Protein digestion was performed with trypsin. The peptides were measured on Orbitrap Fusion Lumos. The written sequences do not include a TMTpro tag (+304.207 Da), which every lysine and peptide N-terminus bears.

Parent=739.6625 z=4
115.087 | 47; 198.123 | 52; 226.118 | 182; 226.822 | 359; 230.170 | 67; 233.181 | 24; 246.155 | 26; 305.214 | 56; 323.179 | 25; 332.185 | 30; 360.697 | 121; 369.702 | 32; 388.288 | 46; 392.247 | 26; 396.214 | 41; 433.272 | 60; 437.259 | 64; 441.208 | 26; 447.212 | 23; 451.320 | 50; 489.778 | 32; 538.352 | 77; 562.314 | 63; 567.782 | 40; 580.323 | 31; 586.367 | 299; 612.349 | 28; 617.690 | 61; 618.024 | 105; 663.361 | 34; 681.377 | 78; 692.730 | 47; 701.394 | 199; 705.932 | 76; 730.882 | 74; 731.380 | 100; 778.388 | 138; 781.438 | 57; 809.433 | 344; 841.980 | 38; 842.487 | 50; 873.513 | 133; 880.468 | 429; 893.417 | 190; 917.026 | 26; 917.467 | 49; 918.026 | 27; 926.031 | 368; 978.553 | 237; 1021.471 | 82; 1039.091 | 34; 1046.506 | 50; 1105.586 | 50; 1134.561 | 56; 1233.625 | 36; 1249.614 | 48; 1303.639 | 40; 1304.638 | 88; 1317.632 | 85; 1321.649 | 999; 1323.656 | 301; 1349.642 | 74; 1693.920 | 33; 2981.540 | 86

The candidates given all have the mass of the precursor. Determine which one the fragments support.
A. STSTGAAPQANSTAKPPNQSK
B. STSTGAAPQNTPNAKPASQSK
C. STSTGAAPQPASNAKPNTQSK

C - STSTGAAPQPASNAKPNTQSK. The b and y ions that match come to 11 for A, 11 for B and 15 for C.

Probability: 99%
Ion assignments:
305.21  whole tag
392.25  b1
441.21  internal PNTQ
451.32  y1
489.78  y6++
538.35  y2
562.31  b3-H2O
580.32  b3
617.69  y12+++
618.02  y12+++ isotope
663.36  b4-H2O
681.38  b4
692.73  y14+++
705.93  y7++
781.44  a6
809.43  b6
841.98  y10++
842.49  y10++ isotope
873.51  internal PASNAK
880.47  b7
917.03  y12-H2O++
926.03  y12++
978.55  y6
1105.59  b9